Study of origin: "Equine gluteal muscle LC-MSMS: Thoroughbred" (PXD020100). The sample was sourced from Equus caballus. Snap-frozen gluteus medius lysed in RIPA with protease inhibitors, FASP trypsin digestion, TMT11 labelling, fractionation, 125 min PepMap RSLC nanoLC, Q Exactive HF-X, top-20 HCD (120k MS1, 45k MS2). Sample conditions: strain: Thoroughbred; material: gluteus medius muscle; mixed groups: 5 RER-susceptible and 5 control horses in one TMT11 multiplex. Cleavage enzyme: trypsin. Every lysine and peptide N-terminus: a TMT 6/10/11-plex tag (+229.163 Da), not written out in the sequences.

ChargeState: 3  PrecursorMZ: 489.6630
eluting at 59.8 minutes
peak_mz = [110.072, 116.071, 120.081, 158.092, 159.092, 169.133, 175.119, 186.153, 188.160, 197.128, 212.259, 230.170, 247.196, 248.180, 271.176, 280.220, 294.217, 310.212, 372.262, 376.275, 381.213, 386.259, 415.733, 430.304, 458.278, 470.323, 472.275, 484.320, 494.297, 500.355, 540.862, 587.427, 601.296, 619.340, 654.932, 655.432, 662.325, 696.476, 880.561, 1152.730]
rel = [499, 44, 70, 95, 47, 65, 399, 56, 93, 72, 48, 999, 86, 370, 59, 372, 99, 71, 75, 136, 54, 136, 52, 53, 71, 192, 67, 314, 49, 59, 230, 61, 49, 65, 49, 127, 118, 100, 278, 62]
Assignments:
175.119,y1
500.355,y4
696.476,y6
880.561,y8
587.427,b1
294.217,b1++
386.259,b3++
484.320,b5++
540.862,b6++
158.092,y1-NH3
271.176,y2-NH3
310.212,internal-PVL
381.213,internal-PSPV
494.297,internal-PSPVL
230.170,tag ion
Proposed peptide: KPSPVLVLR [almost certain, 99%]
Modifications: only the fixed ones
Molecular formula: C63[13C]8H125N15[15N]2O15
Calculated monoisotopic mass: 1465.9750 Da
Intensity explained: 51%
Protein's organism: Equus caballus
Observed mass: 1465.967 Da